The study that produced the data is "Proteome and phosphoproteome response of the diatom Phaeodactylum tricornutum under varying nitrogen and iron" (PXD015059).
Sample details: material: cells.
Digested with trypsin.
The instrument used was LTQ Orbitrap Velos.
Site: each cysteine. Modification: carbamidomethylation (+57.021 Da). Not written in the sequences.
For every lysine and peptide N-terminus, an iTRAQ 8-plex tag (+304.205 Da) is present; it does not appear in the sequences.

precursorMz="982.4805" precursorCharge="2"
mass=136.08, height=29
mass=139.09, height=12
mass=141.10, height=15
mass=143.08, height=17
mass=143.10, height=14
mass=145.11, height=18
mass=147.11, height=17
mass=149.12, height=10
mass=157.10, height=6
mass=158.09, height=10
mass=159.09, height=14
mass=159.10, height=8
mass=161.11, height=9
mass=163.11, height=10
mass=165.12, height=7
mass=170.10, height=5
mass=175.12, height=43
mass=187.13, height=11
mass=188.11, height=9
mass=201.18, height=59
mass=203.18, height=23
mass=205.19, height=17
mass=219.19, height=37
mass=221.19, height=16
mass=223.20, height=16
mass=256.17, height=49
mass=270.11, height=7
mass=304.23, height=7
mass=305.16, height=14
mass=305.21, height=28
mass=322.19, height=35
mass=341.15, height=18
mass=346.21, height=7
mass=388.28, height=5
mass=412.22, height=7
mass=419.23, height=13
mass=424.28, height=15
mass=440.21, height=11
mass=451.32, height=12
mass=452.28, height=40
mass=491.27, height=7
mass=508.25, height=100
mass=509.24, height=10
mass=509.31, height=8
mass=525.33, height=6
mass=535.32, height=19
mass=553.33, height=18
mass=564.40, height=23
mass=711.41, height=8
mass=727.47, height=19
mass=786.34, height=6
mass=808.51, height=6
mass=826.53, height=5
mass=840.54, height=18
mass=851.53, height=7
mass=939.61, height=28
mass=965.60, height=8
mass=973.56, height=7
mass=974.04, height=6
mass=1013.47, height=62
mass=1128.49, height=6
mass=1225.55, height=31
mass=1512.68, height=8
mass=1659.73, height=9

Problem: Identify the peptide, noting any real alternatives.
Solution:
#1 FTWPDGAVYDGEFR - 0.99

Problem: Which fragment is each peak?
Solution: immonium Y 136.08; y1-NH3 158.09; immonium W 159.09; y1 175.12; PDG internal 270.11; y2-NH3 305.16; intact tag 305.21; y2 322.19; PDGA internal 341.15; a1 424.28; PDGAV internal 440.21; b1 452.28; y4 508.25; a2 525.33; b2-H2O 535.32; b2 553.33; a3 711.41; y6 786.34; y9 1013.47; y10 1128.49; y11 1225.55; y13 1512.68

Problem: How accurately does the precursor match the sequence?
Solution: Calc. m/z 982.4782, error +2.3 ppm.

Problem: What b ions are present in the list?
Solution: b1 and b2.